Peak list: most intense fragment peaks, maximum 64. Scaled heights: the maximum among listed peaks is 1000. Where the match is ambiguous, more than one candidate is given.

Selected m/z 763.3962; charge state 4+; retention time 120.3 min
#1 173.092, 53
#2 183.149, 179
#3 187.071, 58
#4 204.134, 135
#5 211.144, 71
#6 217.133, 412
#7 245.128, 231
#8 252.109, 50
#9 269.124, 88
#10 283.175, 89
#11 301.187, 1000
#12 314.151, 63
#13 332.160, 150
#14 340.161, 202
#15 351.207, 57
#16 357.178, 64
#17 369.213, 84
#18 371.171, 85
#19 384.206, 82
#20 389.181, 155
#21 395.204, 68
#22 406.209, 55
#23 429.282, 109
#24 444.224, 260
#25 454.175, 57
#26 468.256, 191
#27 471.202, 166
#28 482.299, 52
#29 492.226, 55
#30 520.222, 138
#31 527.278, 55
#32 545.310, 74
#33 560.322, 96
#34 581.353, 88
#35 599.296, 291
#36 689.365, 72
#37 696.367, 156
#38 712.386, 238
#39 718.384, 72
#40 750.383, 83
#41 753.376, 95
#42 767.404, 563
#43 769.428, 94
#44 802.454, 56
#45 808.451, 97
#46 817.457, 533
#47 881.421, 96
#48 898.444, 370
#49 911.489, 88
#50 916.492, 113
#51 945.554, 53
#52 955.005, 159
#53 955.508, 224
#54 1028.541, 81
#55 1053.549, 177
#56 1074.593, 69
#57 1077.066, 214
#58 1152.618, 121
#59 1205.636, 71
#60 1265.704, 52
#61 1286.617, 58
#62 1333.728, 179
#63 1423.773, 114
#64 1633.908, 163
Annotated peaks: 204.134 y2 | 301.187 y3 | 429.282 y4 | 560.322 y5 | 689.365 y6 | 802.454 y7 | 916.492 y8 | 1053.549 y9 | 527.278 y9++ | 1152.618 y10 | 1265.704 y11 | 1423.773 y13 | 712.386 y13++ | 1633.908 y15 | 817.457 y15++ | 545.310 y15+++ | 911.489 y17++ | 955.005 y18++ | 1028.541 y19++ | 1077.066 y20++ | 718.384 y20+++ | 955.508 y27+++ | 187.071 b2 | 696.367 b7 | 767.404 b8 | 384.206 b8++ | 898.444 b9 | 1286.617 b13 | 750.383 b22+++ | 283.175 y3-H2O | 808.451 y15-H2O++ | 881.421 b9-NH3 | 183.149 int. PI-CO | 211.144 int. PI | 217.133 int. PF-CO | 245.128 int. PF | 252.109 int. HN | 269.124 int. PGN | 314.151 int. PFS-H2O | 332.160 int. PFS | 340.161 int. PGNA | 357.178 int. NIE | 369.213 int. PIGT | 389.181 int. PFSG | 471.202 int. PGNAM | 482.299 int. PIGTI | 520.222 int. PFSGM
Top hit: ADIKPGNAMPFSGMPIGTIVHNIEMKPGK
Certainty: 0.99
Elemental formula: C135H220N36O38S3 | Theoretical neutral mass: 3049.5551 Da | Precursor mass error: +0.2 ppm | Intensity explained: 81% | Cleavages seen: 20 of 28 | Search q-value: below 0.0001 | Measured neutral mass: 3049.556 Da

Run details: Species listed for the study: Alteromonas macleodii and Ruegeria pomeroyi DSS-3. Sample details: strain: DSS-3; material: cells; medium: acetate. Peptides were generated by digestion with trypsin. Mass spectrometer: Orbitrap Fusion.